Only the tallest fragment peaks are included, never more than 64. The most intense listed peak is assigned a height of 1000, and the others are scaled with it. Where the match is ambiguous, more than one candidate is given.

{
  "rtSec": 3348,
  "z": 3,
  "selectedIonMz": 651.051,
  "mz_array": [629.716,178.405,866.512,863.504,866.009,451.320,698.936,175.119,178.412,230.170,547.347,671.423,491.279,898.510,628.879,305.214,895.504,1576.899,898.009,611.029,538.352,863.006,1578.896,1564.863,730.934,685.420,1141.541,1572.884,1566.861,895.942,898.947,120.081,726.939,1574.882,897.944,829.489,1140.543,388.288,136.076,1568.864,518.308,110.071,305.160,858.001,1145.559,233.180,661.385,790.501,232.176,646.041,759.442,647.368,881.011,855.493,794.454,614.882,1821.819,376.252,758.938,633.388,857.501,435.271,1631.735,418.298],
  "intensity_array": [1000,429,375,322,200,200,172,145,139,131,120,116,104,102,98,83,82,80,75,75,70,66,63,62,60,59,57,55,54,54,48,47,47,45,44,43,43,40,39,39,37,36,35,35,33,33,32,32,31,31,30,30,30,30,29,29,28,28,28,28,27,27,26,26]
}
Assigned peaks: 175.12 -> y1; 435.27 -> y3; 730.93 -> y9++; 376.25 -> b1; 491.28 -> b2; 661.39 -> b4; 547.35 -> b5++; 628.88 -> b6++; 685.42 -> b7++; 758.94 -> b8++; 305.16 -> y2-NH3; 518.31 -> y4-CH4SO; 794.45 -> y6-CH4SO; 698.94 -> y9-CH4SO++; 633.39 -> a4; 629.72 -> parent-CH4SO+++; 120.08 -> imm F; 136.08 -> imm Y; 305.21 -> intact tag; 759.44 -> b8++ M+1
Peptide: [TMTpro]-ADGIK[TMTpro]YIM[Oxidation]IFR (confident, 99%)
Modified residues: a TMTpro tag on the N-terminus, a TMTpro tag on K5 and oxidation on M8
Molecular formula: C78[13C]14H149N17[15N]4O22S
Monoisotopic mass: 1950.1258 Da
Explained intensity: 38%
Cleavages seen: 8 of 10
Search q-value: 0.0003
From protein: Exportin-2 (CSE1L, P55060)
Protein positions: 482-492
Organism: Homo sapiens
Neutral mass: 1950.131 Da
Order not fixed by the main ion series: G3-I4, I9-F10

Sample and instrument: Sample organism: Homo sapiens. Enzymatic digestion was performed using trypsin. Data were collected with HCD fragmentation on Orbitrap Fusion Lumos.